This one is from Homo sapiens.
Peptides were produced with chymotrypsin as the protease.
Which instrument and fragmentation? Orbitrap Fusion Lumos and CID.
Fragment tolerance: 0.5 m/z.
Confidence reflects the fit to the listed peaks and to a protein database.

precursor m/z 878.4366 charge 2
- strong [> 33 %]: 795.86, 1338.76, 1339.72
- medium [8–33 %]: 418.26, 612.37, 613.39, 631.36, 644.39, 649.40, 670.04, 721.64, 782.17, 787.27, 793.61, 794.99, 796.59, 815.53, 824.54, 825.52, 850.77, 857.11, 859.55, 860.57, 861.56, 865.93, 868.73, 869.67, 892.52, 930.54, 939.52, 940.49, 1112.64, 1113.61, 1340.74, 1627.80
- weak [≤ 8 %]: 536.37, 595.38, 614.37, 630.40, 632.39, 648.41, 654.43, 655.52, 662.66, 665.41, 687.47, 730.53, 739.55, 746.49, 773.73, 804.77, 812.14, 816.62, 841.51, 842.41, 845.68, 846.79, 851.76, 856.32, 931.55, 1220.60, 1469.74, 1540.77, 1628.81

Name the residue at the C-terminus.
The residue is phenylalanine (F).

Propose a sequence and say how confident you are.
1. KSAMPEGYVQERTIF, probability 99%

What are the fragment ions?
b4+ (418.26), y4+ (536.37), y10-H2O++ (612.37), b6+ (644.39), y5-NH3+ (648.41), y5+ (665.41), y11++ (670.04), b13++ (739.55), y6+ (793.61), b14++ (795.86), p-H2O++ (869.67), y7+ (892.52), y9+ (1112.64), y9+ M+1 (1113.61), b11+ (1220.60), y11+ (1338.76), y11+ M+1 (1339.72), y12+ (1469.74), y13+ (1540.77), y14+ (1627.80), y14+ M+1 (1628.81)

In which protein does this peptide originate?
Green fluorescent protein (GFP, P42212, Aequorea victoria), residues 85 to 99.